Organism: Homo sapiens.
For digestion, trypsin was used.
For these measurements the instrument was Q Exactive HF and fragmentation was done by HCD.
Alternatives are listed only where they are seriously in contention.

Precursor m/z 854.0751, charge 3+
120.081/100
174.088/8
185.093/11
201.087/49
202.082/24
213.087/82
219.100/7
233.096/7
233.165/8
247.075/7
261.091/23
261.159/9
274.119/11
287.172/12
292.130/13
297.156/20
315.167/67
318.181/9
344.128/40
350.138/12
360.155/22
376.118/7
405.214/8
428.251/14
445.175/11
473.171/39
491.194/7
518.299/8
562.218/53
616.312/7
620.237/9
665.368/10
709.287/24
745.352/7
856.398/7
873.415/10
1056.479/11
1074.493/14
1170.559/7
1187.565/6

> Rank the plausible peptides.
{"NSLLGMEGANSIFSGFLLFPDMEA": "very strong, 99%"}

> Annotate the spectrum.
120.081 = immonium F | 174.088 = a2+ | 185.093 = PD-CO internal | 201.087 = y2-H2O+ | 202.082 = b2+ | 213.087 = PD internal | 219.100 = y2+ | 233.096 = ME-CO internal | 233.165 = IF-CO internal | 247.075 = DM internal | 261.091 = ME internal | 261.159 = IF internal | 274.119 = FSG-H2O internal | 287.172 = a3+ | 292.130 = FSG internal | 297.156 = b3-H2O+ | 315.167 = b3+ | 318.181 = GFL internal | 344.128 = PDM internal | 350.138 = y3+ | 360.155 = FPD internal | 376.118 = DME internal | 405.214 = IFSG internal | 428.251 = b4+ | 473.171 = PDME internal | 491.194 = FPDM internal | 562.218 = y5+ | 616.312 = b6+ | 709.287 = y6+ | 745.352 = b7+ | 873.415 = b9+ | 1056.479 = b11-H2O+ | 1074.493 = b11+ | 1187.565 = b12+

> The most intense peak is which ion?
The ion at m/z 120.081 is immonium F, corresponding to the immonium ion of phenylalanine.

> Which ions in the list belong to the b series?
b2, b3, b4, b6, b7, b9, b11 and b12.